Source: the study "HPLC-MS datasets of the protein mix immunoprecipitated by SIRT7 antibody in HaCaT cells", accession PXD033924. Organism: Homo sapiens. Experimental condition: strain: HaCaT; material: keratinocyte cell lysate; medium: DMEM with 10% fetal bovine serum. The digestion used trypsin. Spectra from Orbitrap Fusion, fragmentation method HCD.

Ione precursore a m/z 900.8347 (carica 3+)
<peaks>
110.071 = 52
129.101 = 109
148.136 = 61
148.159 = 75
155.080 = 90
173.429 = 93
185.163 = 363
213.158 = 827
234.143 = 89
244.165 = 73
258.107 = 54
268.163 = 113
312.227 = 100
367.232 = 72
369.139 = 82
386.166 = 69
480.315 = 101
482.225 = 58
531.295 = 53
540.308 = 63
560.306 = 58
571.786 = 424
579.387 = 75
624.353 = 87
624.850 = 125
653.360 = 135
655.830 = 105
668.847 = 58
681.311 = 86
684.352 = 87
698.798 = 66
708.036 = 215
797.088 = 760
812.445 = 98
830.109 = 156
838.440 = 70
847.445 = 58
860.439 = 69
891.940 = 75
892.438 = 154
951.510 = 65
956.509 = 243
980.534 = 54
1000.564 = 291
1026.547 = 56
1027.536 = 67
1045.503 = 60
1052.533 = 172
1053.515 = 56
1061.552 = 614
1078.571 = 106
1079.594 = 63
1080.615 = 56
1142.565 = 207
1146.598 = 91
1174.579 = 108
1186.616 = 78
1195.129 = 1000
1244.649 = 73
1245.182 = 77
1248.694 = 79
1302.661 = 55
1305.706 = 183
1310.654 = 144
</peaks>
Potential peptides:
  VLVPGIPGHHAAIKPAPPQTEQVESK - good
Elemental formula: C122H198N34O35
Calculated mass: 2699.4759 Da
Matched intensity: 62%
Cleavages seen: 9 of 25
Taxon: Homo sapiens
Order not fixed by the main ion series: V1-L2, G5-I6, P7-H10, A11-K14, P15-A16, P18-E24, S25-K26
Annotation:
* 110.071 = imm H
* 129.101 = y1-H2O
* 155.080 = int(PG)
* 185.163 = a2
* 213.158 = b2
* 234.143 = y2
* 258.107 = int(EQ)
* 268.163 = int(PGI)
* 312.227 = b3
* 367.232 = int(LVPG)
* 571.786 = y10^2+
* 579.387 = b6
* 655.830 = y12^2+
* 797.088 = y23^3+
* 830.109 = y24^3+
* 838.440 = y16-H2O^2+
* 847.445 = y16^2+
* 1045.503 = y9
* 1052.533 = y20-H2O^2+
* 1061.552 = y20^2+
* 1142.565 = y10
* 1146.598 = y22^2+
* 1186.616 = y23-NH3^2+
* 1195.129 = y23^2+
* 1244.649 = y24^2+
* 1310.654 = y12